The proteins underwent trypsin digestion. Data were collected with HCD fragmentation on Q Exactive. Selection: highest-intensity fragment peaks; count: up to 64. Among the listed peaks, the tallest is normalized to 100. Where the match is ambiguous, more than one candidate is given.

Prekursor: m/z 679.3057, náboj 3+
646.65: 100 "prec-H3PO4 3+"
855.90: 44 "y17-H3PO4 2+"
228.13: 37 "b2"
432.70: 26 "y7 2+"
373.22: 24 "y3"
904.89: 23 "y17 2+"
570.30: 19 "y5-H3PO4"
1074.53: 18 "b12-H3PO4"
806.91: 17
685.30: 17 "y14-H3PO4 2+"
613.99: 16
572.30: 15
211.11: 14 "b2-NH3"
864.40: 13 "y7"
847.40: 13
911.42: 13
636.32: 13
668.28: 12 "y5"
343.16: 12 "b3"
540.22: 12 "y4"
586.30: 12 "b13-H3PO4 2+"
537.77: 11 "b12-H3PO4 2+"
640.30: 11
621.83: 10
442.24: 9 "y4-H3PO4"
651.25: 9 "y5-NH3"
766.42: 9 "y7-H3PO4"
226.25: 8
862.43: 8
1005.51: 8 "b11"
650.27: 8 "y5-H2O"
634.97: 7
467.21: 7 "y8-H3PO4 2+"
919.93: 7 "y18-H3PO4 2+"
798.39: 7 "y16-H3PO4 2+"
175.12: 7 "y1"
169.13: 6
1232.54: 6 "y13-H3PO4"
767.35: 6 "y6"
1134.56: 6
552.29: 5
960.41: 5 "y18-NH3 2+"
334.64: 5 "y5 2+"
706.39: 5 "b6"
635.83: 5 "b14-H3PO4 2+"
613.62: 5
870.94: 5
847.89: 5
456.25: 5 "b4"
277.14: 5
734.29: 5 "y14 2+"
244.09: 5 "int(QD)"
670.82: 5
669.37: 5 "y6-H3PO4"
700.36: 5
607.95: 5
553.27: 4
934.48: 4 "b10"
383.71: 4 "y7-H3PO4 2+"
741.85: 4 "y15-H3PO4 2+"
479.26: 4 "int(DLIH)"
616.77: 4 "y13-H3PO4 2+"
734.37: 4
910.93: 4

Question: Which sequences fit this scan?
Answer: VQDLIHGGGGAS[+79.9663]PVQS[+79.9663]PTR (95%)

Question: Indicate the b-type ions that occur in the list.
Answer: b2, b3, b4, b6, b10 and b11.

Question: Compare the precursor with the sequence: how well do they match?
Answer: The calculated m/z equals 679.3048; accordingly, the error equals +1.3 ppm.

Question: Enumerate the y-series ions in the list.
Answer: y1, y3, y4, y5, y6, y7, y14 and y17.